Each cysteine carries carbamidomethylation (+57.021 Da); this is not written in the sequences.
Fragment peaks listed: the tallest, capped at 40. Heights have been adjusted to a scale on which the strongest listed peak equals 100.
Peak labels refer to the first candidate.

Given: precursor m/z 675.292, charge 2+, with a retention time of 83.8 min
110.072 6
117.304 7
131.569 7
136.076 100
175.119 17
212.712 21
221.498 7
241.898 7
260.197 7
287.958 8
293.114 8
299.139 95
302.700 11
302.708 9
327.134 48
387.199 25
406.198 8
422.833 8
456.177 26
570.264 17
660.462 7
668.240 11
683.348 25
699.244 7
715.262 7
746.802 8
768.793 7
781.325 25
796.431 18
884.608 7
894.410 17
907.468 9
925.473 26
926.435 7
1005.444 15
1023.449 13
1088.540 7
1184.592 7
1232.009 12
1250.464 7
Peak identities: 136.076 Imm-Y, 175.119 y1, 293.114 int. YE, 299.139 a2, 327.134 b2, 387.199 y3, 406.198 int. YEI, 456.177 b3, 570.264 y5-98, 668.240 y5, 683.348 y6-98, 781.325 y6, 796.431 y7-98, 894.410 y7, 925.473 y8-98, 1005.444 y8-18, 1023.449 y8, 1088.540 y9-98
Top hit: YYEILNS[+79.9663]PDR - 0.99
Modifications: phosphorylation on S7; Formula: C57H85N14O22P; Backbone bonds with an ion: 6 of 9; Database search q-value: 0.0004; Cleavage: one end was not made by the enzyme

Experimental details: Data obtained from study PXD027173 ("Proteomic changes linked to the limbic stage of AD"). Species: Homo sapiens. Conditions of this sample: material: brain tissue, CA1 field of hippocampus; clinical group: Alzheimer's disease (Braak stage III-IV); extract: Fe(III)-IMAC phosphopeptide enrichment. Digestion protease: trypsin. MS2 spectra: HCD, acquired on Q Exactive HF.